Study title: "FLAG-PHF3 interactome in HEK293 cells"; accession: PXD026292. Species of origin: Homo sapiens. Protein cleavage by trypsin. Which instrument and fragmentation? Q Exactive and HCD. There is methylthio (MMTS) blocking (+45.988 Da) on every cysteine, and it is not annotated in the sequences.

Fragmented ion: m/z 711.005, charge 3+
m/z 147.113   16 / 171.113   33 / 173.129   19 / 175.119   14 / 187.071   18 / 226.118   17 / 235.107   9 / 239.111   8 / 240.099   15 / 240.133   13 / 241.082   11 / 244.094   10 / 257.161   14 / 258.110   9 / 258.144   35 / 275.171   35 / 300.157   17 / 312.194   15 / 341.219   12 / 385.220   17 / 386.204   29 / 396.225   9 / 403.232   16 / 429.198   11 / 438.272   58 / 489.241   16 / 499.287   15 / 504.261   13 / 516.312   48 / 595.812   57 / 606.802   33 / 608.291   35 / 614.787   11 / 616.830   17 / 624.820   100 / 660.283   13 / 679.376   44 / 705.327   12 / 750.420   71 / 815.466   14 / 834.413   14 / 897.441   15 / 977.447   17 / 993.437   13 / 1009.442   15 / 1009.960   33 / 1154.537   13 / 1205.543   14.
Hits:
#1 LGEEQKYEEQM(+15.99)AYLQQK 99%
Monoisotopic mass: 2129.9939 Da
Share of listed intensity explained: 49%
Organism: Homo sapiens
Assignments:
* 147.113 = y1
* 171.113 = b2
* 187.071 = GE internal
* 235.107 = AY internal
* 240.099 = EQ-H2O internal
* 257.161 = y2-H2O
* 258.110 = EQ internal
* 258.144 = y2-NH3
* 275.171 = y2
* 300.157 = b3
* 385.220 = y3-H2O
* 386.204 = y3-NH3
* 403.232 = y3
* 429.198 = b4
* 489.241 = b8^2
* 499.287 = y4-NH3
* 516.312 = y4
* 679.376 = y5
* 705.327 = prec-NH3^3
* 750.420 = y6
* 897.441 = y7
* 977.447 = b8
* 1009.442 = y16^2
* 1154.537 = y9